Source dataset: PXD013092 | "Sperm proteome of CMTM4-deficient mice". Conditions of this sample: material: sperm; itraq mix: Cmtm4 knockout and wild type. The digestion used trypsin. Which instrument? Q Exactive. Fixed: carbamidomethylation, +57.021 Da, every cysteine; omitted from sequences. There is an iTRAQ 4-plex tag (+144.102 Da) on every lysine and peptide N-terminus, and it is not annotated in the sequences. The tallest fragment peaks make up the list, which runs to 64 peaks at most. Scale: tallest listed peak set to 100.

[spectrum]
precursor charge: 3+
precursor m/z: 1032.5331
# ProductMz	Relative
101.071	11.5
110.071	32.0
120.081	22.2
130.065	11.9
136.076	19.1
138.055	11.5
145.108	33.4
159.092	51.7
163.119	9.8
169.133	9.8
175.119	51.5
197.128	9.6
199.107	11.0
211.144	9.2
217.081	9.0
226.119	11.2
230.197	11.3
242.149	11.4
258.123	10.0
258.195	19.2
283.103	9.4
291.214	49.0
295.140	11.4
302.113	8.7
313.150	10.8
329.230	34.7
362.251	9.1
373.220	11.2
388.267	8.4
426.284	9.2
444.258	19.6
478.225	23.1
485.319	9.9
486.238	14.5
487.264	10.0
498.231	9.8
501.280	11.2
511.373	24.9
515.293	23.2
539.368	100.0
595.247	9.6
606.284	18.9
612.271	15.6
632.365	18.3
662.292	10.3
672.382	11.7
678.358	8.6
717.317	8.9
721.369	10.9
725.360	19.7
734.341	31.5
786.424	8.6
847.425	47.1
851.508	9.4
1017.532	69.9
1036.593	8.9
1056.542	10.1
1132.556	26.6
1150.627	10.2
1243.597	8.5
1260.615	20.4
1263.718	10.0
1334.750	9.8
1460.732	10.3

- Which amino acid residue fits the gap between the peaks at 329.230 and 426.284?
  Taking the difference yields 97.054, in agreement with proline (P), residue mass 97.053.

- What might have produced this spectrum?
  IAPLPSQGQNLAWDSIQDGILQQSSER
Match probability: 99%

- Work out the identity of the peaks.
  175.119 → y1
478.225 → y4
606.284 → y5
734.341 → y6
847.425 → y7
1017.532 → y9
1132.556 → y10
1260.615 → y11
1460.732 → y13
258.195 → b1
329.230 → b2
426.284 → b3
539.368 → b4
851.508 → b7
1036.593 → b9
1150.627 → b10
1263.718 → b11
1334.750 → b12
717.317 → y6-NH3
1243.597 → y11-NH3
230.197 → a1
511.373 → a4
211.144 → int. PL
217.081 → int. SE
242.149 → int. IQ
258.123 → int. AW
295.140 → int. PSQ-H2O
302.113 → int. WD
313.150 → int. PSQ
486.238 → int. LAWD
498.231 → int. PSQGQ
612.271 → int. PSQGQN
101.071 → imm. Q
159.092 → imm. W
145.108 → whole tag

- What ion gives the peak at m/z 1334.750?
  Ion b12 is the peak at m/z 1334.750: the first 12 residues (IAPLPSQGQNLA), charge 1+.